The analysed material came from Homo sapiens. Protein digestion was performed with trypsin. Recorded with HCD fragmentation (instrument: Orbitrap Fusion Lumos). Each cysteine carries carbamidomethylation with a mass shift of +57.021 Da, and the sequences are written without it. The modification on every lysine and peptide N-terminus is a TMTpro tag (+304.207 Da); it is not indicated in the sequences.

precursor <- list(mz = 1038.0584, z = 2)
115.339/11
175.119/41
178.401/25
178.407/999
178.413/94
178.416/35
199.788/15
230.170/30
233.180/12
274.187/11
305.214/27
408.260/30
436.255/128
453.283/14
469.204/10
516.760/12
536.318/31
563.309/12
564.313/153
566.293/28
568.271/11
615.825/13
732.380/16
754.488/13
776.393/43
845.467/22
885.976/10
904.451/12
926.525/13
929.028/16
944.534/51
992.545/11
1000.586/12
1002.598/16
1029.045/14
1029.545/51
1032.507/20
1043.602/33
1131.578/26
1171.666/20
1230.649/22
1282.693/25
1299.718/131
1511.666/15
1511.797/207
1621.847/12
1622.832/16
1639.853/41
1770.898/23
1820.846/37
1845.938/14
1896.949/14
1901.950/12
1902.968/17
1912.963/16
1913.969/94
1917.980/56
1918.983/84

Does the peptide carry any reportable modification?
No, none to report.

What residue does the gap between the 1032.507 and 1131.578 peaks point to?
The peaks are 99.071 apart, matching valine (V) with residue mass 99.068.

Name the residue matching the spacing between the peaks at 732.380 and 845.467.
They sit 113.087 apart, and that matches leucine or isoleucine (L/I) (residue mass 113.084).

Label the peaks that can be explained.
[(1511.797, "y13"), (564.313, "b2"), (1299.718, "y11"), (436.255, "b1"), (944.534, "y8"), (1029.545, "p-NH3^2"), (776.393, "b4"), (1639.853, "y14"), (175.119, "y1"), (1043.602, "y9"), (536.318, "a2"), (408.260, "a1"), (305.214, "intact tag"), (1131.578, "b7"), (1282.693, "y11-NH3"), (845.467, "y7"), (1230.649, "b8"), (1032.507, "b6"), (1171.666, "y10"), (732.380, "y6"), (1622.832, "y14-NH3"), (1029.045, "p-H2O^2"), (1621.847, "y14-H2O"), (904.451, "b5"), (568.271, "PDQQV internal"), (274.187, "y2"), (469.204, "QPDQ internal")]

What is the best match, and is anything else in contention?
MQPDQQVVINCAIVR (prob. 99%)

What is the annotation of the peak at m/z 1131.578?
m/z 1131.578 is b7: the first 7 residues (MQPDQQV), charge 1+.

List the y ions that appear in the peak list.
y1, y2, y6, y7, y8, y9, y10, y11, y13 and y14.